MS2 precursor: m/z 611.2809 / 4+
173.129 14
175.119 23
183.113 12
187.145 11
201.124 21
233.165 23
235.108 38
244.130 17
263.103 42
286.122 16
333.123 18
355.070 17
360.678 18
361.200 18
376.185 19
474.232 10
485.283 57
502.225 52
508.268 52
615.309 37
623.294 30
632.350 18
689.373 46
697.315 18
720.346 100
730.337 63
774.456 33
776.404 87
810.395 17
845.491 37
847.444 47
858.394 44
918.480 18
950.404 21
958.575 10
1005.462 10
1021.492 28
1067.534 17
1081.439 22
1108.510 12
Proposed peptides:
1. TRDELDQFLDKMDDPDFWR (prob. 0.99)
PTMs: none
Elemental formula: C107H156N28O36S
Precursor error: -0.5 ppm
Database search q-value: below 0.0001
Protein match: Ribosome biogenesis protein BOP1 (Bop1, P97452)
Location: 151-169
Observed mass: 2441.094 Da
Fragment matches: 175.119 (y1), 361.200 (y2), 508.268 (y3), 623.294 (y4), 720.346 (y5), 360.678 (y5++), 950.404 (y7), 1081.439 (y8), 502.225 (b4), 615.309 (b5), 730.337 (b6), 858.394 (b7), 1005.462 (b8), 474.232 (a4), 235.108 (internal DF-CO), 244.130 (internal DK), 263.103 (internal DF), 376.185 (internal FLD)

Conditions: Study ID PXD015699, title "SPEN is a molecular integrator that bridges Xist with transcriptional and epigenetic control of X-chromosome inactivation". The sample was sourced from Mus musculus. Recorded for this sample: material: nuclear extract; extract: GFP-trap immunoprecipitate. Digestion protease: trypsin. Measured on Q Exactive HF-X (HCD).